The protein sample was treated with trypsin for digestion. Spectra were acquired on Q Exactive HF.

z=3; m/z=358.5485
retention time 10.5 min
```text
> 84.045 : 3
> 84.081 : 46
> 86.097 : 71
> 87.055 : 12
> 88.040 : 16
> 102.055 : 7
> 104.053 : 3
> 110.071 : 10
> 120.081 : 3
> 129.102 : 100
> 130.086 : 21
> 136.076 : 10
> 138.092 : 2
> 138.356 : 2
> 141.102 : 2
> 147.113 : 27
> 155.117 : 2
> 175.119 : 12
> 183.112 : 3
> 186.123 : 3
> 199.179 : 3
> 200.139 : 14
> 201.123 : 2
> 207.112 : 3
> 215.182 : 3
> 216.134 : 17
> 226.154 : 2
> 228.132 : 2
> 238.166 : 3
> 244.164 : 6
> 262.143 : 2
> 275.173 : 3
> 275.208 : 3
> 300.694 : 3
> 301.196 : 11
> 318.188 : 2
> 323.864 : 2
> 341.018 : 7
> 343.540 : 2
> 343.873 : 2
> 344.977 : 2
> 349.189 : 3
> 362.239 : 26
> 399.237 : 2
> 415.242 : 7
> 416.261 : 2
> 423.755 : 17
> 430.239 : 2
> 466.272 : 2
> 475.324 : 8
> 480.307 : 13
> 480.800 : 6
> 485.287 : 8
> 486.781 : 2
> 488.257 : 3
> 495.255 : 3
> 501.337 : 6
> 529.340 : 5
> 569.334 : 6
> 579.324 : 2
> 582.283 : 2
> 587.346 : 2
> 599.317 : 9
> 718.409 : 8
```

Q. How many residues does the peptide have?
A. 9 residues in total.

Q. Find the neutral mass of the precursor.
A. Neutral mass = 3 × (m/z − 1.00728) = 1072.624 Da.

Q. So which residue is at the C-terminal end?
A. Lysine (K)

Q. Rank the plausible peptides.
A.
#1 NLKNEISKK | secure, 99%

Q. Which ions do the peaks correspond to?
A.
y1-H2O	129.102
immonium L/I	86.097
immonium K-NH3	84.081
y1	147.113
y3	362.239
y1-NH3	130.086
int(SK)	216.134
y7^2+	423.755
a2	200.139
a1	87.055
b5	599.317
y6	718.409
y4	475.324
immonium E	102.055
y7-NH3^2+	415.242
y2	275.208
immonium E-H2O	84.045
int(IS-H2O)	183.112
y4^2+	238.166
b5-NH3	582.283
b2	228.132
y5-NH3	587.346
int(IS)	201.123

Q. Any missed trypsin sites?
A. Missed cleavages: 2; C-terminal to K3 and K8.

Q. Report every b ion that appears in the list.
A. b2 and b5.

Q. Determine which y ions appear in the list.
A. y1, y2, y3, y4, y6 and y7.

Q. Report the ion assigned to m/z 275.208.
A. The m/z 275.208 peak is y2, meaning the last 2 residues (KK), charge 1+.